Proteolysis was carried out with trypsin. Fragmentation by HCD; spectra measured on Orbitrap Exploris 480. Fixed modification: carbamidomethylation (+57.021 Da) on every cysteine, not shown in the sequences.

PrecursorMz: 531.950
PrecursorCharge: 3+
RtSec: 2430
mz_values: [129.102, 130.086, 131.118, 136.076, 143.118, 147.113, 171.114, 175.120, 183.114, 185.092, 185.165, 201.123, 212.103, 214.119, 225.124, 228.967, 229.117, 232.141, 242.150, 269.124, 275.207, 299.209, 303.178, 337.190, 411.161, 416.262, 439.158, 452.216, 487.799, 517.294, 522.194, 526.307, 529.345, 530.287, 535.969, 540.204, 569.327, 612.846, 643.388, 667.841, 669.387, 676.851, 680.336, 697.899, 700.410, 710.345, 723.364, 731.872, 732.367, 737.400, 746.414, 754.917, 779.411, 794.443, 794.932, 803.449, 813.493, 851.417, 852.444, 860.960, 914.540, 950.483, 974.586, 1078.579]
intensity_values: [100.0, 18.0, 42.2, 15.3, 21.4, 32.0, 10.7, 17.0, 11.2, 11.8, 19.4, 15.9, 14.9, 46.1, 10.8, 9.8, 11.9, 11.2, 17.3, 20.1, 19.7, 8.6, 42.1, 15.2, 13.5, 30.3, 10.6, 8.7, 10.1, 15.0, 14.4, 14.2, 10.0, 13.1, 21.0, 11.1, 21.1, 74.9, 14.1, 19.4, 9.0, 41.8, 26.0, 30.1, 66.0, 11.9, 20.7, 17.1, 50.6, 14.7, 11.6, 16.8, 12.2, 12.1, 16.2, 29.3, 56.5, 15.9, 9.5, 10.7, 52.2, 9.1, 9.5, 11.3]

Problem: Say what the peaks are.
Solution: 175.120 y1 | 232.141 y2 | 303.178 y3 | 416.262 y4 | 529.345 y5 | 643.388 y6 | 700.410 y7 | 813.493 y8 | 914.540 y9 | 526.307 y10^2 | 676.851 y13^2 | 242.150 b2 | 517.294 y10-H2O^2 | 667.841 y13-H2O^2 | 731.872 y14-H2O^2 | 732.367 y14-NH3^2 | 225.124 b2-NH3 | 439.158 GEDH internal

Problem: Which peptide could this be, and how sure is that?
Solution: IQGEDHTLGNLIAGR (confidence 99%)

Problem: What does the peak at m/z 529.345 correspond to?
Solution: m/z 529.345 represents y5, namely the last 5 residues (LIAGR), charge 1+.

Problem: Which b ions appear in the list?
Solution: b2.

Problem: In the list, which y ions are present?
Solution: y1, y2, y3, y4, y5, y6, y7, y8, y9, y10 and y13.